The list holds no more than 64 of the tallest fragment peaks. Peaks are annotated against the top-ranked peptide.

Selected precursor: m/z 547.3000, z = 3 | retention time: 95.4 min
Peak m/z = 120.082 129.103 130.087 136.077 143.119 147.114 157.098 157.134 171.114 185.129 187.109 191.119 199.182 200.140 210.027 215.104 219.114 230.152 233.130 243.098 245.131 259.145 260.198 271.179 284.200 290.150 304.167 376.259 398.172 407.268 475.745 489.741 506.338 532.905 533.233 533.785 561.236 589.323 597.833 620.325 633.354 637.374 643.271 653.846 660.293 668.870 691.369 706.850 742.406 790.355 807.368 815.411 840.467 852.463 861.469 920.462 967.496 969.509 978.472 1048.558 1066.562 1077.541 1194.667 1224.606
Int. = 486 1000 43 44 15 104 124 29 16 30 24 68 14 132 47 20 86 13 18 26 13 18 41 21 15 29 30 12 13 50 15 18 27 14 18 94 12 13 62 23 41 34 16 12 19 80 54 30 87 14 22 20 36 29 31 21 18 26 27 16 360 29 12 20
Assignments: y1 +K at 147.114, y2 +I at 260.198, y3 +F at 407.268, y4 +V at 506.338, y7 +GNY at 840.467, y8 +E at 969.509, y9 +P at 1066.562, y9^2 at 533.785, y10 +K at 1194.667, y10^2 at 597.833, y11^2 +A at 633.354, y12^2 +A at 668.870, y13^2 +F at 742.406, b2 +GV at 157.098, b3 +F at 304.167, y1-17 at 130.087, y9-18 at 1048.558, y10-17^2 at 589.323, a2 at 129.103, int(FA-28) at 191.119, int(AK) at 200.140, int(FA) at 219.114, int(AAK) at 271.179, int(FAA) at 290.150, int(PEGN) at 398.172, int(PEGNY) at 561.236, immonium F at 120.082, immonium Y at 136.077
ID: GVFAAKPEGNYVFIK [confident, 99%]
Modified residues: none
Molecular formula: C79H118N18O20
Calculated mass: 1638.8770 Da
Mass error: +0.7 ppm
Explained intensity: 80%
Backbone bonds with an ion: 11 of 14
Neutral mass: 1638.878 Da

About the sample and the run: Protein cleavage by trypsin. Acquisition instrument: Q Exactive.